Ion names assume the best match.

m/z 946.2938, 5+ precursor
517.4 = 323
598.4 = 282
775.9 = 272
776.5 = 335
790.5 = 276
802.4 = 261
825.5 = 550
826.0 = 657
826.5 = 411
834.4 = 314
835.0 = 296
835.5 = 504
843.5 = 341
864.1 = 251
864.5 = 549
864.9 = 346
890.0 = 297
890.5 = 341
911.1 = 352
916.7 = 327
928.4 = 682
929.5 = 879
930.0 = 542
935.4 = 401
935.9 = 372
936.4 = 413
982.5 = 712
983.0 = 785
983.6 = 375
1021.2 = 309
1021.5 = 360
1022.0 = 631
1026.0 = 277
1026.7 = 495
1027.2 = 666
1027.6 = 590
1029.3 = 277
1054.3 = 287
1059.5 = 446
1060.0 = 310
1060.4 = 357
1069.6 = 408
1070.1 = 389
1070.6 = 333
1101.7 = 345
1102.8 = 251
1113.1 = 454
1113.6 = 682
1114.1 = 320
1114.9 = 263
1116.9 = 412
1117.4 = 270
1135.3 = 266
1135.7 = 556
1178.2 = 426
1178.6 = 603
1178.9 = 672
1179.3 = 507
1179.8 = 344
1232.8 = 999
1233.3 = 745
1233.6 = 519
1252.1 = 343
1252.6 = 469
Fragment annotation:
517.4	y4
890.0	y13²⁺
1026.0	y16²⁺
1113.1	y18²⁺
1135.3	y28³⁺
790.5	b4
1252.1	b18²⁺
598.4	b7²⁺ or y5-H2O
864.1	y21³⁺ or b19³⁺
1069.6	b15²⁺ or y17²⁺
Best hit: K[iTRAQ8plex]DIENQYETQITQIEHEVSSSGQEVQSSAK[iTRAQ8plex]EVTQLR 0.90
Modifications: an iTRAQ 8-plex tag on K1 and an iTRAQ 8-plex tag on K30 | Molecular formula: C186[13C]14H328N56[15N]2O73 | Calculated mass: 4726.4147 Da | Precursor mass error: +3.8 ppm | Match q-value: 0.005 | Protein match: Keratin, type I cytoskeletal 9 (KRT9, P35527) | Taxon: Homo sapiens | Observed mass: 4726.433 Da | Residues whose order the peaks leave open: K1-E4, N5-E8, T9-V18, S21-Q23, E24-V32, T33-R36

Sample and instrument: The sample analysed here came from Homo sapiens. Experimental condition: material: brain frontal lobe extract; clinical group: non-dementia postmortem; extract: streptavidin affinity capture eluate with biotinylated somatostatin peptide baits; mixed baits: SST28, SST14, SST14Δ7–10 control. Digest: trypsin. Fragmentation: CID; instrument: Orbitrap Fusion ETD. Fragment m/z values are accurate only to about 0.5.